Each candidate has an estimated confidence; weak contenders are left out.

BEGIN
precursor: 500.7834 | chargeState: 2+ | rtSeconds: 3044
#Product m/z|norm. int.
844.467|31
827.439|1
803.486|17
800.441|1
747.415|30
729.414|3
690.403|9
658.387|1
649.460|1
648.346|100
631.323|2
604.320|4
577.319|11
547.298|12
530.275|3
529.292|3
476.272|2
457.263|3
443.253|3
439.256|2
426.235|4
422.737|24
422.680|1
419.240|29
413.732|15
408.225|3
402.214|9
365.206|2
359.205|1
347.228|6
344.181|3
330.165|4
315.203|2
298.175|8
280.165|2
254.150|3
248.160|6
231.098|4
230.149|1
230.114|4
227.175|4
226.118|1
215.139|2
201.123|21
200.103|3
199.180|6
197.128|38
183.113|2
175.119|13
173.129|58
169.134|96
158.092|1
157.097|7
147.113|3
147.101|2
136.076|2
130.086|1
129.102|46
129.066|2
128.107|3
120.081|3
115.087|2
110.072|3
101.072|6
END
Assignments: imm Q at 101.07, imm F at 120.08, a2+ at 129.10, b2+ at 157.10, y1-NH3+ at 158.09, int VP-CO at 169.13, int VT-CO at 173.13, y1+ at 175.12, int VT-H2O at 183.11, int VP at 197.13, int VT at 201.12, int QP at 226.12, int TQ at 230.11, b3+ at 254.15, int PVT-H2O at 280.17, int PVT at 298.18, y6-H2O++ at 365.21, y3-NH3+ at 402.21, y7-H2O++ at 413.73, y3+ at 419.24, y7++ at 422.74, int PVTQ at 426.24, y4-H2O+ at 529.29, y4-NH3+ at 530.28, y4+ at 547.30, y5-NH3+ at 631.32, y5+ at 648.35, y6+ at 747.42, y7-NH3+ at 827.44, y7+ at 844.47
Ranking:
* GVPVTQPFR (99%)
Chemical formula: C46H73N13O12
Calculated monoisotopic mass: 999.5502 Da
Precursor mass error: +2.1 ppm
Backbone bonds with an ion: 6 of 8
Measured neutral mass: 999.552 Da
Order taken from the database: G1-V2, P7-F8

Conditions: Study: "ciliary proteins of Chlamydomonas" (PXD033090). The sample was sourced from Chlamydomonas reinhardtii. The study asks how different transition zone proteins control the protein composition of cilia in Chlamydomonas reinhardtii. Cilia were isolated from wild type and three transition zone mutants (tctn1, cep290, nphp4) and profiled by label-free proteomics. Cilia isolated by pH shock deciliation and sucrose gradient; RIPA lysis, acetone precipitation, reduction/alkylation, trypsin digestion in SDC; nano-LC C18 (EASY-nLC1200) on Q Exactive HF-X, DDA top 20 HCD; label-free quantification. Sample details: strain: 21gr (CC-1690, mt+); genotype: wild type; material: cilia. Digestion of the proteins employed trypsin. Fragmentation used: HCD.